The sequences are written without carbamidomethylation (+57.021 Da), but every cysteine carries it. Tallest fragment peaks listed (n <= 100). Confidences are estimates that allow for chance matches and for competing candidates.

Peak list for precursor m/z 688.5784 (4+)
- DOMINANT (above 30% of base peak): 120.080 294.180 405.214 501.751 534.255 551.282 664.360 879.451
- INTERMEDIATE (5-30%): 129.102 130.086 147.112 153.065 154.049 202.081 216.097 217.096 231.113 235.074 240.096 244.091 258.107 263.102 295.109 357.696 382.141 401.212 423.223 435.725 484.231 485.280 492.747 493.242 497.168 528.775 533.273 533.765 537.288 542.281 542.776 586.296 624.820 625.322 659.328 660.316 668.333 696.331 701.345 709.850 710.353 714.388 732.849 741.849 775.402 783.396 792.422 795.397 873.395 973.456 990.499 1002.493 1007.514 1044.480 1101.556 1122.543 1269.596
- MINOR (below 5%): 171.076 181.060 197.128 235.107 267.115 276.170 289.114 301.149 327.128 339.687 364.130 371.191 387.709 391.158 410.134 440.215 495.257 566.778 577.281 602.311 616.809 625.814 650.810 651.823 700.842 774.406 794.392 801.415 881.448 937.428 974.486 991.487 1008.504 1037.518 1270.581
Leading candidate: KRAEGTASSNVFSM[Oxidation]FDQSQIQEFK
Match confidence: very high
Runners-up: none
Elemental formula: C118H183N33O41S
Monoisotopic mass: 2750.2970 Da
Precursor mass error: -4.5 ppm
Explained intensity: 80%
Source protein: Myosin regulatory light chain 10 (MYL10, Q9BUA6)
Residues: 33-56
Protein's organism: Homo sapiens
Precursor neutral mass: 2750.284 Da
Interpreted peaks:
ion	m/z
y1	147.11
y2	294.18
y3	423.22
y4	551.28
y5	664.36
y6	792.42
y7	879.45
y8	1007.51
y9	1122.54
y10	1269.60
b4	485.28
b7	714.39
b7^2	357.70
b8	801.42
b8^2	401.21
b10	1002.49
b10^2	501.75
b11	1101.56
b12^2	624.82
b13^2	668.33
b14^2	741.85
b19^2	1044.48
y1-H2O	129.10
y1-NH3	130.09
y2-H2O	276.17
y3-H2O	405.21
y4-H2O	533.27
y4-NH3	534.26
y6-H2O	774.41
y6-NH3	775.40
y6-H2O^2	387.71
y8-NH3	990.50
y8-H2O^2	495.26
b8-H2O	783.40
b9-H2O^2	435.73
b10-H2O^2	492.75
b10-NH3^2	493.24
b11-H2O^2	542.28
b11-NH3^2	542.78
b13-H2O^2	659.33
b14-H2O^2	732.85
internal SN	202.08
internal QS	216.10
internal FS-H2O	217.10
internal SM[Oxidation]	235.07
internal FS	235.11
internal QE-H2O	240.10
internal DQ	244.09
internal QE	258.11
internal FD	263.10
internal M[Oxidation]F-CO	267.12
internal SSN	289.11
internal M[Oxidation]F	295.11
internal SNV	301.15
internal FSM[Oxidation]-H2O	364.13
internal IQE	371.19
internal FSM[Oxidation]	382.14
internal FDQ	391.16
internal M[Oxidation]FD	410.13
internal SM[Oxidation]FD	497.17
imm. F	120.08
b12^2 M+1	625.32

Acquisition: Organism(s): Homo sapiens. Enzymatic digestion was performed using trypsin. Fragmentation used: HCD.